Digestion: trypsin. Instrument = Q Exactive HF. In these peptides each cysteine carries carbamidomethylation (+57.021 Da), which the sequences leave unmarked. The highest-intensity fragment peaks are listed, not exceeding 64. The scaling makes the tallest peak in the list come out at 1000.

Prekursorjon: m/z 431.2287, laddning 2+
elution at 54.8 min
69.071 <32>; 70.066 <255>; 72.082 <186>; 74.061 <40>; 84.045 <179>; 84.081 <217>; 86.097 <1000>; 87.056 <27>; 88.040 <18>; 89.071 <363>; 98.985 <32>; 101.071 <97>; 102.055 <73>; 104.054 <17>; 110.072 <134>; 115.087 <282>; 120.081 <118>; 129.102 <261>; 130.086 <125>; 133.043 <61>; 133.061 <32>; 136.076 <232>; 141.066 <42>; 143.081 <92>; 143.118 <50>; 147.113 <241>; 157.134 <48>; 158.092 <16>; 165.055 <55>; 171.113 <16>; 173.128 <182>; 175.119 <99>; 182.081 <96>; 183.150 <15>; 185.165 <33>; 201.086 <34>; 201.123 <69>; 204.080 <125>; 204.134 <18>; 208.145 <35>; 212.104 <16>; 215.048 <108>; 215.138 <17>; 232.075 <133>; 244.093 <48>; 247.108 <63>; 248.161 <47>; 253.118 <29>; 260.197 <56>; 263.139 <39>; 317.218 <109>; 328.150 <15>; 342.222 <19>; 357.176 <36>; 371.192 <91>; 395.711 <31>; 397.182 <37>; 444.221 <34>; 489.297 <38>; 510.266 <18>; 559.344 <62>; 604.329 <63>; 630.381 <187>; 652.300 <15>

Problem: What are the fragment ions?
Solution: y1+ = 147.113, y2+ = 260.197, y3+ = 317.218, y5+ = 559.344, y6+ = 630.381, y7++ = 395.711, b2+ = 232.075, y1-H2O+ = 129.102, y1-NH3+ = 130.086, a2+ = 204.080, int. AELG = 371.192, Imm-E-H2O = 84.045, Imm-K-NH3 = 84.081, Imm-L/I = 86.097, Imm-E = 102.055, Imm-C(cam) = 133.043

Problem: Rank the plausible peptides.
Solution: ACAELGIK (99%)

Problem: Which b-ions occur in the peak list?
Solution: b2.

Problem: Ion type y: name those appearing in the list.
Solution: y1, y2, y3, y5, y6 and y7.

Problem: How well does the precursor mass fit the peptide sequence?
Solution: The error is +0.3 ppm, given a calculated m/z of 431.2286.

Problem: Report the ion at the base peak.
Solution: m/z 86.097: Imm-L/I, the immonium ion of leucine or isoleucine.